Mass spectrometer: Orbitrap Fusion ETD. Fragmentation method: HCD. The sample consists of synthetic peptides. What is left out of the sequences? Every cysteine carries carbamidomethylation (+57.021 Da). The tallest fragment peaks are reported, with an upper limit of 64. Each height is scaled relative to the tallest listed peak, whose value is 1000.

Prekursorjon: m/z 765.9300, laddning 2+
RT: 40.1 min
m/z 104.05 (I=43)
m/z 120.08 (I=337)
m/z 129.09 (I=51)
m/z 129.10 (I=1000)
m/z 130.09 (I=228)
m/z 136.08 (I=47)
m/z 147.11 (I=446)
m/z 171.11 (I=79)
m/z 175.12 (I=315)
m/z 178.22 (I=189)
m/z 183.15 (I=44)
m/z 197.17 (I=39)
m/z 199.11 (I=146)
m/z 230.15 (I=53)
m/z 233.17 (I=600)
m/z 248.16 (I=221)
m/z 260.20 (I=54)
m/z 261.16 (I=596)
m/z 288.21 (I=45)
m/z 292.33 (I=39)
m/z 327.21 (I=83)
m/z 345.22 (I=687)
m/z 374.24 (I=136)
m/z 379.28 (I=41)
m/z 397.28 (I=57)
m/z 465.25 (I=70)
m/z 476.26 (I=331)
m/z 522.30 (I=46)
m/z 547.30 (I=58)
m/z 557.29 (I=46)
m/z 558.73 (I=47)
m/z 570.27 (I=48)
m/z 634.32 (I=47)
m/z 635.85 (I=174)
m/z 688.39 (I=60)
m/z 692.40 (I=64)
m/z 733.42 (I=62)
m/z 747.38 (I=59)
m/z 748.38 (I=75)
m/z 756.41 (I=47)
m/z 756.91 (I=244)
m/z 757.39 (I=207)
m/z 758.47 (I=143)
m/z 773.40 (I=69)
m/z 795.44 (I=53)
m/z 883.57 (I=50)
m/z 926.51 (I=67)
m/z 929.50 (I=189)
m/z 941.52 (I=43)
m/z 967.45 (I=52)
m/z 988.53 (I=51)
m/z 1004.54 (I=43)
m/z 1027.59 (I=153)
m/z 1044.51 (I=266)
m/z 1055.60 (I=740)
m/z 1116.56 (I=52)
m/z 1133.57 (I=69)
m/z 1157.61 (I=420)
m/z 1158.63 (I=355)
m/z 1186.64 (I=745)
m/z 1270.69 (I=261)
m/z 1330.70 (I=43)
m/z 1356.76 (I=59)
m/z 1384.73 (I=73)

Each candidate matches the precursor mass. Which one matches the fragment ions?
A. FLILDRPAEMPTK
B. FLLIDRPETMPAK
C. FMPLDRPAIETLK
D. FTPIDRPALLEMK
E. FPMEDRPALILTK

Choose A, FLILDRPAEMPTK. How many b and y ions match? 18 for A, 14 for B, 4 for C, 3 for D and 4 for E.

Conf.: 99%
Labelled peaks:
* 104.05 = immonium M
* 120.08 = immonium F
* 129.10 = y1-H2O
* 130.09 = y1-NH3
* 147.11 = y1
* 171.11 = internal PT-CO
* 199.11 = internal PT
* 230.15 = y2-H2O
* 233.17 = a2
* 248.16 = y2
* 261.16 = b2
* 327.21 = y3-H2O
* 345.22 = y3
* 374.24 = b3
* 465.25 = y8 2+
* 476.26 = y4
* 635.85 = y11 2+
* 692.40 = y12 2+
* 756.91 = precursor-H2O 2+
* 758.47 = b6
* 773.40 = y7
* 929.50 = y8
* 1027.59 = a9
* 1044.51 = y9
* 1055.60 = b9
* 1157.61 = y10
* 1158.63 = a10
* 1186.64 = b10
* 1270.69 = y11
* 1356.76 = a12
* 1384.73 = b12